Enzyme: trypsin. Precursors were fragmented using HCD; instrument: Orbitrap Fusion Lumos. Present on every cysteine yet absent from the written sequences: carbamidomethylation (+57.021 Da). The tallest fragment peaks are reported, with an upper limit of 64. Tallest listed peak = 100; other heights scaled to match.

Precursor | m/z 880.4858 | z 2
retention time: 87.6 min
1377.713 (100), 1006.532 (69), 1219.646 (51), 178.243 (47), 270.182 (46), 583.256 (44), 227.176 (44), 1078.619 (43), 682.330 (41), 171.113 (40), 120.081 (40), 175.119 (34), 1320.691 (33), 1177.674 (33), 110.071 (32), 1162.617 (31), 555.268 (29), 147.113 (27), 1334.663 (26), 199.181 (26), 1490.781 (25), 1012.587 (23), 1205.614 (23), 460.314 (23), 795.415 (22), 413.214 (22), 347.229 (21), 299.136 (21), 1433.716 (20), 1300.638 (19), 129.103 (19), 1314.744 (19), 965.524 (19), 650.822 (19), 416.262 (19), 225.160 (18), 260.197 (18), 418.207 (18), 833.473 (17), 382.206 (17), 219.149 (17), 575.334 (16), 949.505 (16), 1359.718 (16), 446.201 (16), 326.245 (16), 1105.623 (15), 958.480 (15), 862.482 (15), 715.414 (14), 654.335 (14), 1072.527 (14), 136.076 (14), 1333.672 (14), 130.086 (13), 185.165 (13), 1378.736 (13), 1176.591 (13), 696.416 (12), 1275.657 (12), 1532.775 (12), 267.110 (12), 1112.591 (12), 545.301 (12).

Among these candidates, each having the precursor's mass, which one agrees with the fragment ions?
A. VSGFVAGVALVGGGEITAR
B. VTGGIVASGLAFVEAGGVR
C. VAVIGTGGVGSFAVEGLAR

C
How many b and y ions does each candidate match? 1 for A, 2 for B and 14 for C.

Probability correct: 0.99
Peak identities:
175.12 y1 +R
416.26 y4 +GLA
545.30 y5 +E
715.41 y7 +AV
862.48 y8 +F
949.51 y9 +S
1006.53 y10 +G
1162.62 y12 +GV
1219.65 y13 +G
1320.69 y14 +T
1377.71 y15 +G
1490.78 y16 +I
171.11 b2 +VA
270.18 b3 +V
1359.72 y15-H2O
120.08 imm(F)